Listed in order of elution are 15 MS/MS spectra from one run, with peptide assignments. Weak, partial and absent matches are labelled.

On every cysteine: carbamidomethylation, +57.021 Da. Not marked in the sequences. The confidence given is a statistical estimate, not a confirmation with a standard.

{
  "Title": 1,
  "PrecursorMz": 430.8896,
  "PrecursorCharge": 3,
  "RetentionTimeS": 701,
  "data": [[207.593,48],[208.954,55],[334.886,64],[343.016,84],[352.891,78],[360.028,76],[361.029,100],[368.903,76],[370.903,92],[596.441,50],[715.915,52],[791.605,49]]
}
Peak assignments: no ion series assigned
Match: none found

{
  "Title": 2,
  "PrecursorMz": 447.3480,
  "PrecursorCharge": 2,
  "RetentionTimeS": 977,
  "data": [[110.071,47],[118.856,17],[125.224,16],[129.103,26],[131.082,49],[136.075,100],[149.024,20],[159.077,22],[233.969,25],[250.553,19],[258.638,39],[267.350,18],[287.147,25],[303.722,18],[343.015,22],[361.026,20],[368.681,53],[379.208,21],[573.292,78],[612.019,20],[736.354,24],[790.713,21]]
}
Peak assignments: no ion series assigned
Match: none found

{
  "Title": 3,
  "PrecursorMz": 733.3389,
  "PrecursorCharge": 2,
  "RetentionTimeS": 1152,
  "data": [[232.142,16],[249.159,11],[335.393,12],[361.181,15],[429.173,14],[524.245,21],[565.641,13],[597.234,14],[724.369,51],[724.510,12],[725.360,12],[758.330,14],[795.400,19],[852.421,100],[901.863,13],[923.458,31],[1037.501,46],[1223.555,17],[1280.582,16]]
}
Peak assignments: no ion series assigned
Match: not identified

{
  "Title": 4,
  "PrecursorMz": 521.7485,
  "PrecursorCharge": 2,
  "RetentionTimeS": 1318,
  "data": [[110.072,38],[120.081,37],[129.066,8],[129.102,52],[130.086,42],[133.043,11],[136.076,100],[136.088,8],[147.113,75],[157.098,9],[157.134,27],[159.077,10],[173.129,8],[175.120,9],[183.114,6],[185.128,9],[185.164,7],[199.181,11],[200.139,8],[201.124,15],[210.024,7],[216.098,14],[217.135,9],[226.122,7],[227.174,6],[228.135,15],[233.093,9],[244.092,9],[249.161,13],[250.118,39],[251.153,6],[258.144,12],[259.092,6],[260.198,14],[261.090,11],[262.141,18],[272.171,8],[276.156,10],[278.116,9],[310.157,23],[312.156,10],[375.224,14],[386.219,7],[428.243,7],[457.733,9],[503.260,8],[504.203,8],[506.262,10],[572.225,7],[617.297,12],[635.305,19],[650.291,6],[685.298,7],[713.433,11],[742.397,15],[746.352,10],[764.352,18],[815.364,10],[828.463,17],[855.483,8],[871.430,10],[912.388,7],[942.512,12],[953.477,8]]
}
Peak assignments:
120.081	imm F
129.102	y1-H2O
130.086	y1-NH3
136.076	imm Y
147.113	y1
200.139	a2
228.135	b2
258.144	y2-H2O
276.156	y2
815.364	y6
912.388	y7-NH3
Match: LNYDNFEK
Probability correct: 0.35
Competing matches: nothing close

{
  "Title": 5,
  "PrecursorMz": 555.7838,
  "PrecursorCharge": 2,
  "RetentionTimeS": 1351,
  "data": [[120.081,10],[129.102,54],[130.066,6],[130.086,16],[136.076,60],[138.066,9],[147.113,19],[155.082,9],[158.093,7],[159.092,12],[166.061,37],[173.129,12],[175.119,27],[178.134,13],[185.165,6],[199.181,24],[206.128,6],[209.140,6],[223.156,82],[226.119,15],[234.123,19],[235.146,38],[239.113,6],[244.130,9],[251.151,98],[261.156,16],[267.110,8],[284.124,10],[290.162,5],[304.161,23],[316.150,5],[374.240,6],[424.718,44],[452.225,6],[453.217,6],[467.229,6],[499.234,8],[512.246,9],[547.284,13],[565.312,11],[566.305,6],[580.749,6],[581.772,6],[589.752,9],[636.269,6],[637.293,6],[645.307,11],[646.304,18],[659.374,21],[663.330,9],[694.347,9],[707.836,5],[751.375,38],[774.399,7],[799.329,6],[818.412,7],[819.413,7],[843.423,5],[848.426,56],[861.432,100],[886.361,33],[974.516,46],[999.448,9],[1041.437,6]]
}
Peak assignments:
136.076	imm Y
158.093	y1-NH3
175.119	y1
235.146	a2
284.124	int. PGE
424.718	y7++
452.225	y3
565.312	y4
694.347	y5
751.375	y6
848.426	y7
Match: YVPGELYNR
Probability correct: 0.95
Competing matches: nothing close
Mods: none
Calculated mass: 1109.5506 Da
Intensity explained: 25%

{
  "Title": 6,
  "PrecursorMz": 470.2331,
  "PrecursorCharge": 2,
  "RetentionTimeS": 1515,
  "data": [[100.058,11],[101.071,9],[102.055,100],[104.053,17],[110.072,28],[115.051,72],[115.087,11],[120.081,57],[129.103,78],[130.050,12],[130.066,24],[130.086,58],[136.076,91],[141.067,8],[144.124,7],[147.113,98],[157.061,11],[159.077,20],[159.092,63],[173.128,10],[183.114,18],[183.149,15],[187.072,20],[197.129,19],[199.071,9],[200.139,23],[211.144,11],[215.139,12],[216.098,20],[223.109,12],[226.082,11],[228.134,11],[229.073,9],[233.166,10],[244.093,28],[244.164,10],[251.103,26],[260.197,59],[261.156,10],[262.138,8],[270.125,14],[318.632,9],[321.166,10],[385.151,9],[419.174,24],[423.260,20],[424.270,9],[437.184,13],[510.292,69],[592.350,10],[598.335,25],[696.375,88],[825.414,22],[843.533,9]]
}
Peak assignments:
102.055	imm E
115.051	b2
129.103	y1-H2O
130.086	y1-NH3
136.076	imm Y
147.113	y1
159.077	int. GE-CO
159.092	imm W
187.072	int. GE
216.098	a3
223.109	int. SY-CO
226.082	b3-H2O
244.093	b3
251.103	int. SY
260.197	y2
419.174	int. WSY-H2O
423.260	y3
437.184	int. WSY
510.292	y4
696.375	y5
825.414	y6
Match: GGEWSYLK
Probability correct: 0.95
Competing matches: nothing close
Mods: none
Calculated mass: 938.4498 Da
Intensity explained: 68%

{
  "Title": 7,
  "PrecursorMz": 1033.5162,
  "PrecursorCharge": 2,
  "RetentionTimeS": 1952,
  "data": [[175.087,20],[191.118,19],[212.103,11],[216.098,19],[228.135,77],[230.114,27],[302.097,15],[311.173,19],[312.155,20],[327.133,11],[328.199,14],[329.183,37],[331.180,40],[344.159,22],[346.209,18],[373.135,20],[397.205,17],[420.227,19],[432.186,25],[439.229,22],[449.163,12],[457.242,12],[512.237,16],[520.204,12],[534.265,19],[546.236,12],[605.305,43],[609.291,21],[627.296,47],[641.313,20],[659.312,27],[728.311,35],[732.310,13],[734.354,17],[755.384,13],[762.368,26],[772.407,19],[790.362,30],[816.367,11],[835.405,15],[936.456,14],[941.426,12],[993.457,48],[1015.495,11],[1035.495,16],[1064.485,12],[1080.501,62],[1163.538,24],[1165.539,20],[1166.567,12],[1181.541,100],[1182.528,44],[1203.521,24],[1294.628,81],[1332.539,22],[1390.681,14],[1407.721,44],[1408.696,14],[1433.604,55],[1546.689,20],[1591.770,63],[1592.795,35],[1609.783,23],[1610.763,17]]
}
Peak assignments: no ion series assigned
Match: unassigned

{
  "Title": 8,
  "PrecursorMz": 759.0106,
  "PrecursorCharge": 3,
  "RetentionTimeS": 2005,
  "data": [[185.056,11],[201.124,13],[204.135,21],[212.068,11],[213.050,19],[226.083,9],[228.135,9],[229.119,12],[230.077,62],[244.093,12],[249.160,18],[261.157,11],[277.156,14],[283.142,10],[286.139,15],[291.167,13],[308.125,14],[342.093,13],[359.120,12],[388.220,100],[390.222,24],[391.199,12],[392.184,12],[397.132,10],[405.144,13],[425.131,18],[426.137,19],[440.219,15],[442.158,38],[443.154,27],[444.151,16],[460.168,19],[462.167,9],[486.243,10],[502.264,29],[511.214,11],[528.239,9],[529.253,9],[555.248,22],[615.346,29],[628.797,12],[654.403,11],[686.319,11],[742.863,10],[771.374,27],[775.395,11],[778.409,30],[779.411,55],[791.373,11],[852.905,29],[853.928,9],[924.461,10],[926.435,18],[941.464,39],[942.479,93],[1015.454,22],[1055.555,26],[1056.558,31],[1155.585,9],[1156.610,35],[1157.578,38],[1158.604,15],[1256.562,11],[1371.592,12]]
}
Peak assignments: no ion series assigned
Match: unassigned

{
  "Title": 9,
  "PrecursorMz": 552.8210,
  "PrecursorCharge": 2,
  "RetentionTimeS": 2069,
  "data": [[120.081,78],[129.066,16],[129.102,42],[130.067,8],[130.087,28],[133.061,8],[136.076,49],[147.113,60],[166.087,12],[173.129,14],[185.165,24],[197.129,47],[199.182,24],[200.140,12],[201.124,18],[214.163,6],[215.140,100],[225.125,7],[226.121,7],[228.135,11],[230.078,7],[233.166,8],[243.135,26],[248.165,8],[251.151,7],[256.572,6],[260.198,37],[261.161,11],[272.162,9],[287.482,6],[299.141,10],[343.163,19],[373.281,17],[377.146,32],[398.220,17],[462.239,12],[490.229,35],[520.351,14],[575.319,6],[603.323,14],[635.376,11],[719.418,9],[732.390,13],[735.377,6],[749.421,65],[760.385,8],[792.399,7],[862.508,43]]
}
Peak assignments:
120.081	imm F
129.102	y1-H2O
130.087	y1-NH3
147.113	y1
200.140	int. IN-CO
215.140	a2
225.125	b2-H2O
228.135	int. IN
230.078	int. ND
233.166	int. FI-CO
243.135	b2
260.198	y2
261.161	int. FI
343.163	int. IND
373.281	y3
377.146	int. NDF
490.229	int. INDF
520.351	y4
635.376	y5
732.390	y6-NH3
749.421	y6
862.508	y7
Match: EIINDFIIK
Probability correct: 0.99
Competing matches: nothing close
Mods: none
Calculated mass: 1103.6227 Da
Intensity explained: 65%

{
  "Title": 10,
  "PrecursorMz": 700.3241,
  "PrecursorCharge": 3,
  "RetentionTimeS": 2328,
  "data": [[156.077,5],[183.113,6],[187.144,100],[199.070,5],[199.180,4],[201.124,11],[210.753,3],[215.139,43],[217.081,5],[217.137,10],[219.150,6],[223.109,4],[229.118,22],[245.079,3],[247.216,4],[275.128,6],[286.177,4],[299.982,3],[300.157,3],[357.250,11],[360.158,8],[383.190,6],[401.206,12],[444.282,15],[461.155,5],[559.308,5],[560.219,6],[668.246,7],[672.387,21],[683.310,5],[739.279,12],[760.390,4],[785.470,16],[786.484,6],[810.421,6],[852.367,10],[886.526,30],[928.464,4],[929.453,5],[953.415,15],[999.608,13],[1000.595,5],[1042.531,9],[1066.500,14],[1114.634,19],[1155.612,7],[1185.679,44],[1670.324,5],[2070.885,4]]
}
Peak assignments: no ion series assigned
Match: no peptide assigned
Part of the spectrum fits: TLADLTLLDSPIK [z=2] - b2 215.139, b3 286.177, y3 357.250, b4 401.206, y4 444.282, y5 559.308, y8 886.526, y9 999.608, y10 1114.634, y11 1185.679

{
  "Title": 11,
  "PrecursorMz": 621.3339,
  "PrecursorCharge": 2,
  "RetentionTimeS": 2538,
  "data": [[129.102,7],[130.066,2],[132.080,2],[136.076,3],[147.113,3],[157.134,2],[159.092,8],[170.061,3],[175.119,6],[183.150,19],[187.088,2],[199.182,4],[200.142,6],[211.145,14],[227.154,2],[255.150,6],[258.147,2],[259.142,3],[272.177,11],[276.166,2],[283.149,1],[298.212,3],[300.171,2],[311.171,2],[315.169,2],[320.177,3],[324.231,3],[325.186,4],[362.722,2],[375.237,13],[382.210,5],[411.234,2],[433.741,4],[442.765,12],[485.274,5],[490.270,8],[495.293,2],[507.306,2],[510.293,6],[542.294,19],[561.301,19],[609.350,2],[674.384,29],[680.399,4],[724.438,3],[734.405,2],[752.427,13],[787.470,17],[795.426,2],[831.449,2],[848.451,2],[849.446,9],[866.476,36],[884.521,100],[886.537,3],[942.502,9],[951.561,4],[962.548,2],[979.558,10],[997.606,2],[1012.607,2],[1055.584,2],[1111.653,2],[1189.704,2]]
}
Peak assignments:
129.102	y1-H2O
136.076	imm Y
147.113	y1
159.092	imm W
272.177	a2
300.171	b2
510.293	y4
680.399	y6
795.426	y7
942.502	y8
1055.584	y9
Match: WLFDGLSYLK
Probability correct: 0.90
Competing matches: nothing close
Mods: none
Calculated mass: 1240.6492 Da
Intensity explained: 12%
Probably mixed in: KEGGLGPLNIPLLADVTR [z=3] - y1 175.119, b2 258.147, y2 276.166, b3 315.169, y3 375.237, b5 485.274, b6 542.294, y5 561.301, y6 674.384, b8 752.427, y7 787.470, b9 866.476, y8 884.521, b10 979.558, y9 997.606, y10 1111.653

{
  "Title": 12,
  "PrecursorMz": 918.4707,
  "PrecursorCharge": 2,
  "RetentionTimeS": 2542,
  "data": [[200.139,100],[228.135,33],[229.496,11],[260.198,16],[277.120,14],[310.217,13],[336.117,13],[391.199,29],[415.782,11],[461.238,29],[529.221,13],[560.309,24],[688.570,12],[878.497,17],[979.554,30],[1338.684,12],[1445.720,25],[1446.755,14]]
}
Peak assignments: no ion series assigned
Match: no confident match

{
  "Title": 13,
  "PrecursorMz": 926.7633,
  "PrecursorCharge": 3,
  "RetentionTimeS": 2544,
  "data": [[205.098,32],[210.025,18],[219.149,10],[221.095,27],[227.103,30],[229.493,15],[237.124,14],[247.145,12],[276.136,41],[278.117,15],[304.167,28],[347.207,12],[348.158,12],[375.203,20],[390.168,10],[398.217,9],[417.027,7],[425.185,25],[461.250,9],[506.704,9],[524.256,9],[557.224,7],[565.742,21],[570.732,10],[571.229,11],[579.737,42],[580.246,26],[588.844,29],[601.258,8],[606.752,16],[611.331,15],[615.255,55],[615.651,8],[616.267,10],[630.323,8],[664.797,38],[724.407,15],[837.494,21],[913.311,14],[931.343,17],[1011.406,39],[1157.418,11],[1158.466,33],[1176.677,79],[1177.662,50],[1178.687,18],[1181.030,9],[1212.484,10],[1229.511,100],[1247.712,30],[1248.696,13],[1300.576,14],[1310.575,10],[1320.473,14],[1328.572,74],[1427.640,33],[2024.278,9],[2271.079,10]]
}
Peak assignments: no ion series assigned
Match: no confident match

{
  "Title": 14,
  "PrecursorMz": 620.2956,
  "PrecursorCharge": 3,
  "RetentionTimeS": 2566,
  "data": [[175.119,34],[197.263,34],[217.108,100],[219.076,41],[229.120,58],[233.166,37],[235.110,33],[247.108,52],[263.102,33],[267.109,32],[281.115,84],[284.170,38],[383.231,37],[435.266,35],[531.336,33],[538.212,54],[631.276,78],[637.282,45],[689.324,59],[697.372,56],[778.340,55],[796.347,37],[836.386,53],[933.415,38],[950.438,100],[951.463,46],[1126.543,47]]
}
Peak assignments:
284.170	y2
631.276	b5-H2O
689.324	y5
778.340	b6-H2O
796.347	b6
836.386	y6
933.415	y7-NH3
950.438	y7
Match: QYIEDFINFFEEHK
Probability correct: 0.90
Competing matches: nothing close
Mods: none
Calculated mass: 1857.8574 Da
Intensity explained: 34%

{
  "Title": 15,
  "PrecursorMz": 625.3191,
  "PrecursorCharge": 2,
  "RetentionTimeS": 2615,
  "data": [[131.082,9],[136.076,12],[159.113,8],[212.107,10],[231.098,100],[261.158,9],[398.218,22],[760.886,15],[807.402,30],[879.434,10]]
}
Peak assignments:
231.098	y2
261.158	b2
398.218	b3
Match: IFHFFDVLPD
Probability correct: 0.70
Competing matches: nothing close

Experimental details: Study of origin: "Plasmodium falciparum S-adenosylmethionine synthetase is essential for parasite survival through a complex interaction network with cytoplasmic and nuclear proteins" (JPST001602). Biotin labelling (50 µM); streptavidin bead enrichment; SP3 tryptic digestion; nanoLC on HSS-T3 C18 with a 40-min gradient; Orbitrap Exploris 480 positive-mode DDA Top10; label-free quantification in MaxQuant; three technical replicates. Experimental condition: organism: Plasmodium falciparum; strain: NF54; extract: streptavidin pull-down of biotinylated proteins; method: nanoLC-MS/MS Orbitrap Exploris 480 DDA positive mode. The proteins underwent trypsin digestion. For these spectra the fragmentation method was HCD.